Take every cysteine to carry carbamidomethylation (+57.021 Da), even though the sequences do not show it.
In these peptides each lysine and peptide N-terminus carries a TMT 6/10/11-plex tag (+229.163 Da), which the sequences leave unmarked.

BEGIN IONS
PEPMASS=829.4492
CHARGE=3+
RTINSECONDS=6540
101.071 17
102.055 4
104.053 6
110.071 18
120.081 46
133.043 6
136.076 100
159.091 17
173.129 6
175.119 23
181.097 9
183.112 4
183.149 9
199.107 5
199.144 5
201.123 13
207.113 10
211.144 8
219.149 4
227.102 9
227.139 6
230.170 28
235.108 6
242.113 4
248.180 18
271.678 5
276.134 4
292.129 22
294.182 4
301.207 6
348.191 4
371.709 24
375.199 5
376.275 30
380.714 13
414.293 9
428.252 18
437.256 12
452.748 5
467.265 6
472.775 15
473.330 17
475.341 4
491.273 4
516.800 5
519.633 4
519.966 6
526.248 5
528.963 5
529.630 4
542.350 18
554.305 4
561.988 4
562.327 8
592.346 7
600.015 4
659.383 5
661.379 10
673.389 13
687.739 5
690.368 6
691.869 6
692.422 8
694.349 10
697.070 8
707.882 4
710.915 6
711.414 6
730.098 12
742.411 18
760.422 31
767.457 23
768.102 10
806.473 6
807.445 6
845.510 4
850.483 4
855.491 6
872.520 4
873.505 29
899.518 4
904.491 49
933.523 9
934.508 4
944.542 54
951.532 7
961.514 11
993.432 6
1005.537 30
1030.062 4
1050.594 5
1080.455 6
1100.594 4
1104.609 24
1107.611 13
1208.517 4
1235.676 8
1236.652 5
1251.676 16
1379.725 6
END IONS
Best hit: ALQMSLAYQFVTPLTSMTVR
Confidence: 99%
Other possibilities: none close
Precursor error: -0.7 ppm | Source protein: Inter-alpha-trypsin inhibitor heavy chain H1 (ITIH1, Q0VCM5) | Position in protein: 588-607 | Organism: Bos taurus | Neutral mass: 2485.326 Da | Order not shown by the fragments: T15-V19
Matched peaks:
ion	m/z
imm Q	101.071
imm M	104.053
imm F	120.081
imm Y	136.076
SL-CO internal	173.129
y1	175.119
TP-H2O internal	181.097
SL-H2O internal	183.112
PL-CO internal	183.149
TP internal	199.107
SL internal	201.123
AY-CO internal	207.113
PL internal	211.144
intact tag	230.170
AY internal	235.108
QF internal	276.134
YQ internal	292.129
b1	301.207
LAY internal	348.191
b2	414.293
y8++	452.748
b3	542.350
b4	673.389
y12++	690.368
y6	694.349
b5-H2O	742.411
b5	760.422
y7	807.445
a6	845.510
b6-H2O	855.491
b6	873.505
y8	904.491
b7	944.542
y9	1005.537
y10	1104.609
b8	1107.611
b9	1235.676
y11	1251.676
y12	1379.725

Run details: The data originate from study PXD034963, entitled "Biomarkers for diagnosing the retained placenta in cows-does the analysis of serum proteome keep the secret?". Organism of origin: Bos taurus. The study asked whether the serum proteome of dairy cows reveals biomarkers of retained placenta. Serum collected 12-24 h after calving from 9 cows with retained placenta and 6 with physiologic puerperium was compared by TMT-labelled LC-MS/MS, with each run holding five samples plus a pooled internal standard. Experimental condition: material: serum; time: 12-24 h after calving; mixed groups: retained placenta and physiologic puerperium samples plus pooled internal standard. The peptides come from proteins digested with trypsin. Note that the instrument was Q Exactive.